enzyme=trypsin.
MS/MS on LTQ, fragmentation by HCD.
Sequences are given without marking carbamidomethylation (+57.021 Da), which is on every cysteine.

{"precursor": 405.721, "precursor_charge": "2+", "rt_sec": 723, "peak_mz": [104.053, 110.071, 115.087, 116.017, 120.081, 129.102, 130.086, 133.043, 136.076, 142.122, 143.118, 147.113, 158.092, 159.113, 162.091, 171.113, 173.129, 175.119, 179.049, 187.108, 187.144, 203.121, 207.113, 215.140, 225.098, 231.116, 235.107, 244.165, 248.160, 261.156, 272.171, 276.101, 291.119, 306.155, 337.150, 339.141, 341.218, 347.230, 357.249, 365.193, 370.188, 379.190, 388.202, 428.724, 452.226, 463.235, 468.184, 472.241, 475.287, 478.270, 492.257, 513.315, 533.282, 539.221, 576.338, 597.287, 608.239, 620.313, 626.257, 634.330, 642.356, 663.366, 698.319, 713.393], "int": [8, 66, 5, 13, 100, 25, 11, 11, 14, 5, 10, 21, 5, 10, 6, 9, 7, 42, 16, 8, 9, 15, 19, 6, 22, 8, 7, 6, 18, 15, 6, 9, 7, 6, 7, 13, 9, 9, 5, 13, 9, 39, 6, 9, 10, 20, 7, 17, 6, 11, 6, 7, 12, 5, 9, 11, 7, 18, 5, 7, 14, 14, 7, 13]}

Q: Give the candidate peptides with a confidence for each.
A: FSTTINK
Probability correct: 0.98
Other possibilities: none close

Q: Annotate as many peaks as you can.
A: 147.11 is y1; 261.16 is y2; 475.29 is y4; 576.34 is y5; 663.37 is y6; 235.11 is b2; 129.10 is y1-H2O; 130.09 is y1-NH3; 207.11 is a2; 120.08 is Imm-F
Probable co-eluting peptide: SHGGEASIMVTK (3+), giving 225.10 is b2; 248.16 is y2; 339.14 is b4; 347.23 is y3; 468.18 is b5; 478.27 is y4; 539.22 is b6; 626.26 is b7